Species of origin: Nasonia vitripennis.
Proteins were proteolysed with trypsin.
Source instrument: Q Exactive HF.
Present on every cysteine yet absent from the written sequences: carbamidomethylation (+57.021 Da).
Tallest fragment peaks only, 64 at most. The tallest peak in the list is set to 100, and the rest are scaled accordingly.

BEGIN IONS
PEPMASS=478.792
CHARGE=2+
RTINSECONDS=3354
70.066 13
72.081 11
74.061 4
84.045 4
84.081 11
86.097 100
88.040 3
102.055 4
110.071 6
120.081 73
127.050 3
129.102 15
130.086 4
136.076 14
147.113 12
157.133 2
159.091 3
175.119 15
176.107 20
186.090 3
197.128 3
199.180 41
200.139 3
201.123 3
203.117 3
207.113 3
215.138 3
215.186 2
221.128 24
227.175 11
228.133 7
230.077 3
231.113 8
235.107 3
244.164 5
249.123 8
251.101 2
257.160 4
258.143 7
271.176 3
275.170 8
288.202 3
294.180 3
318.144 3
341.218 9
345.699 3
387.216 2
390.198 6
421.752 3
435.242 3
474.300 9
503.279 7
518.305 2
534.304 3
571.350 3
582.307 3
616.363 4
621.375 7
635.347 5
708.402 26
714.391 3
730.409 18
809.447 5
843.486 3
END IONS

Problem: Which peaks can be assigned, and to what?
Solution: 147.113 (y1 +K) | 275.170 (y2 +Q) | 390.198 (y3 +D) | 503.279 (y4 +L) | 616.363 (y5 +L) | 730.409 (y6 +N) | 843.486 (y7 +I) | 227.175 (b2 +II) | 341.218 (b3 +N) | 129.102 (y1-H2O) | 130.086 (y1-NH3) | 257.160 (y2-H2O) | 258.143 (y2-NH3) | 199.180 (a2) | 84.045 (imm Q-NH3) | 84.081 (imm K-NH3) | 86.097 (imm L/I) | 88.040 (imm D)

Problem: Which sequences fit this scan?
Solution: IINLLDQK [99%]
Probably co-isolated: FTSFSVIR (2+), giving 175.119 (y1) | 249.123 (b2) | 288.202 (y2) | 474.300 (y4) | 621.375 (y5) | 708.402 (y6) | 809.447 (y7)